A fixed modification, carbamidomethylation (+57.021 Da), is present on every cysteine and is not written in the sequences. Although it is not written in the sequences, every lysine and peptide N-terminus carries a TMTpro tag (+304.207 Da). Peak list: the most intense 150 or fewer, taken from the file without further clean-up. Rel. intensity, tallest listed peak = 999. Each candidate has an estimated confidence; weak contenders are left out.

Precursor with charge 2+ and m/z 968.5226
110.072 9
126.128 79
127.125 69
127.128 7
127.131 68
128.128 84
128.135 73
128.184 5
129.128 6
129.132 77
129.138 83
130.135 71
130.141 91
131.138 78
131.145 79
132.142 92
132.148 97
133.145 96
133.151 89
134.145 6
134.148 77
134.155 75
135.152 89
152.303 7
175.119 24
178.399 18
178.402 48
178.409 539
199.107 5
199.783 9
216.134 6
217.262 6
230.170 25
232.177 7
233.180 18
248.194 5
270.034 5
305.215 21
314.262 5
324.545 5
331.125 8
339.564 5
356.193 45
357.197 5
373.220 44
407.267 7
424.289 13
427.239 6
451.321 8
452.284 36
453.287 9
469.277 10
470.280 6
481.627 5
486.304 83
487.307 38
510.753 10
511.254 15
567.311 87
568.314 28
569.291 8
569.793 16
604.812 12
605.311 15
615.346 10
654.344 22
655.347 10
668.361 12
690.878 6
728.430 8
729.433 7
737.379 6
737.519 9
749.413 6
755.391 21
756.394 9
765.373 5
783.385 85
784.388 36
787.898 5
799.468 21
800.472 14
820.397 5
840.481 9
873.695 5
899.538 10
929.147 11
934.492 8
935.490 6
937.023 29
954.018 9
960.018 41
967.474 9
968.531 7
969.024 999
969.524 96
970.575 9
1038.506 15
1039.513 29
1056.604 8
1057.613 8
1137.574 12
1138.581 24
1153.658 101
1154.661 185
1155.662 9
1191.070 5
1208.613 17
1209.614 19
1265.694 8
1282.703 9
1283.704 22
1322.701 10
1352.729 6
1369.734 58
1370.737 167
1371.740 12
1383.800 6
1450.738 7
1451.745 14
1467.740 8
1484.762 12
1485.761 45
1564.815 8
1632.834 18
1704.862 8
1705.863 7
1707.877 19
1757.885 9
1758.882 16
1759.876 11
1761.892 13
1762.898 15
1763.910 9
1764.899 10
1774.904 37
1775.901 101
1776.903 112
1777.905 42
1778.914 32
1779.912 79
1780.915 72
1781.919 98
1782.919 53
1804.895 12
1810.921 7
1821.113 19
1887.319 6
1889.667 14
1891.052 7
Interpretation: FDSEPSAVALELPTR
Match confidence: 99%
Chemical formula: C80[13C]7H139N19[15N]2O28
Monoisotopic mass: 1935.0274 Da
Explained intensity: 41%
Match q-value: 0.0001
From protein: Protein SON (SON, P18583)
Taxon: Homo sapiens
Precursor neutral mass: 1935.031 Da
Residues whose order the peaks leave open: S6-A7, P13-T14
Interpreted peaks:
126.128 reporter
127.125 reporter
127.128 reporter
127.131 reporter
128.128 reporter
128.135 reporter
129.128 reporter
129.132 reporter
129.138 reporter
130.135 reporter
130.141 reporter
131.138 reporter
131.145 reporter
132.142 reporter
132.148 reporter
133.145 reporter
133.151 reporter
134.145 reporter
134.148 reporter
134.155 reporter
135.152 reporter
175.119 y1
305.215 tag ion
356.193 y3-NH3
357.197 y3-NH3 isotope
373.220 y3
424.289 a1
452.284 b1
453.287 b1 isotope
469.277 y4-NH3
470.280 y4-NH3 isotope
486.304 y4
487.307 y4 isotope
567.311 b2
568.314 b2 isotope
615.346 y5
654.344 b3
655.347 b3 isotope
728.430 y6
729.433 y6 isotope
755.391 a4
756.394 a4 isotope
765.373 b4-H2O
783.385 b4
784.388 b4 isotope
799.468 y7
800.472 y7 isotope
1038.506 b7
1056.604 y10
1057.613 y10 isotope
1137.574 b8
1153.658 y11
1208.613 b9
1209.614 b9 isotope
1282.703 y12
1369.734 y13
1450.738 b11
1467.740 y14-NH3
1484.762 y14

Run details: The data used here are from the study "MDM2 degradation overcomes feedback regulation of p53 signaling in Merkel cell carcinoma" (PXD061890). The material is from Homo sapiens. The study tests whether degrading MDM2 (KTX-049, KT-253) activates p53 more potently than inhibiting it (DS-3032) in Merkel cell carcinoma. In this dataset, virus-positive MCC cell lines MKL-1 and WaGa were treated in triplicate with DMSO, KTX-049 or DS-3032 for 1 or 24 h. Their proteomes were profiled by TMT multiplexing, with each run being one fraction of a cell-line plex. The proteins underwent trypsin digestion. These are HCD spectra acquired on Orbitrap Fusion Lumos.